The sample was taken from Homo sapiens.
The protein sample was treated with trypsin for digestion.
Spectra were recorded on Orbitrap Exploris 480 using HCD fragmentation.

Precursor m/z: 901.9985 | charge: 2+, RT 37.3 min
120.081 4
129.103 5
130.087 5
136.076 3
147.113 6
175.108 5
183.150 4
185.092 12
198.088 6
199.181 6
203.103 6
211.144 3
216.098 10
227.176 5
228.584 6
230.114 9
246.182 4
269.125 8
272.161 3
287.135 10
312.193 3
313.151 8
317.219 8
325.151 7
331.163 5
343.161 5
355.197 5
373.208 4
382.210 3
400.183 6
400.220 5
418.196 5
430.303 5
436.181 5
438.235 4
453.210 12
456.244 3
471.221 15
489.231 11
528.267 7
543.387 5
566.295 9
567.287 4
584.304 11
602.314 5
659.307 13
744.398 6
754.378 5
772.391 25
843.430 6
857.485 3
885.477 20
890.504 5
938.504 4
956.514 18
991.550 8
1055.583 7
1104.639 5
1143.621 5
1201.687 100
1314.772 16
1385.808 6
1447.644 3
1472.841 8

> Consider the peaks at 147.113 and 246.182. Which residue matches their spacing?
The gap amounts to 99.069; the matching residue is valine (V) at residue mass 99.068.

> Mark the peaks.
147.113 y1 +K; 246.182 y2 +V; 317.219 y3 +A; 430.303 y4 +I; 543.387 y5 +L; 890.504 y8 +SEM; 991.550 y9 +T; 1104.639 y10 +L; 1201.687 y11 +P; 1314.772 y12 +L; 1385.808 y13 +A; 1472.841 y14 +S; 203.103 b2 +TT; 331.163 b3 +Q; 418.196 b4 +S; 489.231 b5 +A; 602.314 b6 +L; 129.103 y1-H2O; 130.087 y1-NH3; 185.092 b2-H2O; 313.151 b3-H2O; 400.183 b4-H2O; 471.221 b5-H2O; 584.304 b6-H2O; 175.108 a2; 183.150 internal LP-CO; 198.088 internal QS-H2O; 199.181 internal LI-CO; 211.144 internal LP; 216.098 internal QS; 227.176 internal LI; 230.114 internal TQ; 269.125 internal QSA-H2O; 272.161 internal SAL; 287.135 internal QSA; 312.193 internal PLT; 400.220 internal QSAL; 528.267 internal PLTSE; 659.307 internal PLTSEM

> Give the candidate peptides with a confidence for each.
TTQSALPLTSEMLIAVK
Estimated probability: 99%
Competing matches: nothing close

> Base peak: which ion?
Peak m/z 1201.687 -> y11: the last 11 residues (PLTSEMLIAVK), charge 1+.

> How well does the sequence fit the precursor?
Computed m/z 902.0002, giving -1.9 ppm error.